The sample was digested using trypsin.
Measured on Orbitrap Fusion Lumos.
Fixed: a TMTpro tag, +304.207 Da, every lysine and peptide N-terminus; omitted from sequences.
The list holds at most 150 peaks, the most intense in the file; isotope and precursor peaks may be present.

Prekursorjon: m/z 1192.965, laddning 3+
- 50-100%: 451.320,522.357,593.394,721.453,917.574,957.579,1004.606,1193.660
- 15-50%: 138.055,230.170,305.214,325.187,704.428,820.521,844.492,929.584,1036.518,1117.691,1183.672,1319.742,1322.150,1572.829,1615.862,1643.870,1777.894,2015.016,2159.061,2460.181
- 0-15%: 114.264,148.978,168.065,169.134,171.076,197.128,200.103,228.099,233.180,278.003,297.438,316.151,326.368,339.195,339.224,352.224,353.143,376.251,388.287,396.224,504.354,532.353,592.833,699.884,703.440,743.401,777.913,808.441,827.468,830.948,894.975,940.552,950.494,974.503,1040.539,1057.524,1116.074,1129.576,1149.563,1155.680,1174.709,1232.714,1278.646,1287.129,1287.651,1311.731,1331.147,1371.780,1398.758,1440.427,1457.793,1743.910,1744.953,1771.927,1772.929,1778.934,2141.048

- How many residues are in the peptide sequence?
  A total of 29 residues.

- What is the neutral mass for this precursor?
  3575.873 Da, which is the difference m/z − 1.00728 multiplied by 3.

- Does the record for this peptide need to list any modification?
  Yes, the peptide bears deamidation on N16.

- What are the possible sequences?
  ARPSQLPEQSSSAQQN(+0.98)GSVSDISPVQAAK
Confidence in the match: strong, 95%

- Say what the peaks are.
  917.574: y6, 522.357: y2, 451.320: y1, 593.394: y3, 1004.606: y7, 957.579: b6, 721.453: y4, 929.584: a6, 2015.016: b16, 2460.181: b21, 704.428: y4-NH3, 1643.870: b13, 1572.829: b12, 1183.672: b8, 1319.742: y10, 1117.691: y8, 1615.862: a13, 844.492: b5, 325.187: internal PVQ, 2159.061: b18, 1036.518: b17 2+, 1322.150: b23-NH3 2+, 820.521: y5, 305.214: tag ion, 777.913: b12-H2O 2+, 1771.927: b14, 1398.758: b10, 2141.048: b18-H2O, 703.440: y4-H2O, 169.134: internal PV-CO, 1772.929: b14 M+1, 1155.680: a8, 532.353: b2, 950.494: b15 2+, 940.552: b6-NH3, 1311.731: b9, 894.975: y15-NH3 2+, 827.468: b5-NH3, 396.224: internal PVQA, 1287.129: b22 2+, 1232.714: y9, 699.884: b10 2+, 200.103: internal AQ, 197.128: internal PV, 1129.576: b19 2+, 316.151: internal SDI, 743.401: b11 2+, 376.251: b1, 504.354: a2